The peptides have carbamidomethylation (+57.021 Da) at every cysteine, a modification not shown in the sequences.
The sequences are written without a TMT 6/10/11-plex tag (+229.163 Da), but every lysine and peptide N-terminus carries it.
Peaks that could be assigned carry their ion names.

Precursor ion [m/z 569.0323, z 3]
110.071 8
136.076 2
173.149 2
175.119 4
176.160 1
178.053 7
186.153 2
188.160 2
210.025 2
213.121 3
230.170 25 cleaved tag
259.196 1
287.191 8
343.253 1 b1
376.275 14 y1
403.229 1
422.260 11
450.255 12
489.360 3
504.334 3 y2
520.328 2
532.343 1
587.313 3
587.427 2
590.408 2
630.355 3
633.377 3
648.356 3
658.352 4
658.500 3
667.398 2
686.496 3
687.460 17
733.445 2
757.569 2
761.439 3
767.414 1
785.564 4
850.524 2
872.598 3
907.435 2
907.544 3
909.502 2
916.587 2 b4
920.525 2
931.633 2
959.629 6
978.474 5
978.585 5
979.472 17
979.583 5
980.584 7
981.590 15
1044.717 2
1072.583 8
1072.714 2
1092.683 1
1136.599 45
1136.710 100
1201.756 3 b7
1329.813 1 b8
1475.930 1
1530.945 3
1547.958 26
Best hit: LSKEIATQK (90%)
Modified residues: only the fixed ones
Elemental formula: C68[13C]12H140N15[15N]3O21
Calculated monoisotopic mass: 1704.0754 Da
Error: -0.2 ppm
Bonds covered: 4 of 8
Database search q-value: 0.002
Species: Homo sapiens
Measured neutral mass: 1704.075 Da
Residues the ladder does not order: S2-E4, I5-T7

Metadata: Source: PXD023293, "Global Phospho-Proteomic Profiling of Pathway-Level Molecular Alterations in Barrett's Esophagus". Organism(s): Homo sapiens. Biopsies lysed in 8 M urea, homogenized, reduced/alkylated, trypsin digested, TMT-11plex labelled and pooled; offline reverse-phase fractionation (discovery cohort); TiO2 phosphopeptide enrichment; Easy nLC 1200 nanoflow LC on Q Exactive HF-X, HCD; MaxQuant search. Experimental condition: material: esophageal biopsy; multiplexed: Barrett's esophagus, paired adjacent normal and non-Barrett's control biopsies. Proteolysis was carried out with trypsin. Instrument: Q Exactive HF-X. Fragment peaks have been charge-reduced to 1+ wherever their charge could be determined.